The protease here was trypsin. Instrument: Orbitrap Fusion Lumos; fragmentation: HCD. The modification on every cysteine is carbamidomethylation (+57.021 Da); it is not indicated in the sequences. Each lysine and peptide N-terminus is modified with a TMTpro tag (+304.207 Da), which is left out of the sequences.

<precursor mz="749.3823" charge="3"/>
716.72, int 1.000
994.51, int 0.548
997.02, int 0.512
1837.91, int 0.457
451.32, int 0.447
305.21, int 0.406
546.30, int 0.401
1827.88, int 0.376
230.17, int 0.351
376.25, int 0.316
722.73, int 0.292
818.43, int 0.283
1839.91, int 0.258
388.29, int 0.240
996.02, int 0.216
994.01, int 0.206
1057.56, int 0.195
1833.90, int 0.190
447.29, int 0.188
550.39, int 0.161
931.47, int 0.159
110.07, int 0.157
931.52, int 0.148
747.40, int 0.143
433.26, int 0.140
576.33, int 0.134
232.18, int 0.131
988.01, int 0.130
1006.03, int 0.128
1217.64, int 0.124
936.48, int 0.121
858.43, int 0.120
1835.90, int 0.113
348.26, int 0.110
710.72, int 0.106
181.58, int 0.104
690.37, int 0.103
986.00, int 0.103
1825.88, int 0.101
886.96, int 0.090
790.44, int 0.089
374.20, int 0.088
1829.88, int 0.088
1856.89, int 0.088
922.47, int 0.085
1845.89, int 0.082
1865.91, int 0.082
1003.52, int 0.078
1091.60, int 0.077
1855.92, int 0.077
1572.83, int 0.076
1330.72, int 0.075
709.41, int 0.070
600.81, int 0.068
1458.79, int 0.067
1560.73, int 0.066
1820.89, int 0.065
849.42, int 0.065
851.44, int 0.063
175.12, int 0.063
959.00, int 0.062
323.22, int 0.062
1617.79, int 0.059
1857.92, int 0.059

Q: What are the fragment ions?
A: {"305.21": "intact tag", "348.26": "a1", "376.25": "b1", "433.26": "y4++", "447.29": "b2", "451.32": "y1", "546.30": "y6++", "576.33": "b3", "690.37": "b4", "709.41": "y3", "716.72": "parent-H3PO4+++", "747.40": "b5", "790.44": "a6", "818.43": "b6", "849.42": "b14-H3PO4++", "851.44": "y13-H3PO4++", "886.96": "y14-H3PO4++", "931.52": "b7", "1057.56": "b9-H3PO4", "1091.60": "y6", "1217.64": "y8-H3PO4", "1330.72": "y9-H3PO4", "1458.79": "y11-H3PO4", "1572.83": "y12-H3PO4"}

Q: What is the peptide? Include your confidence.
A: AAENGALGS[+79.9663]PEREEK [almost certain]

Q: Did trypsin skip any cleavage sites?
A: Missed cleavage count: 1; located after R12.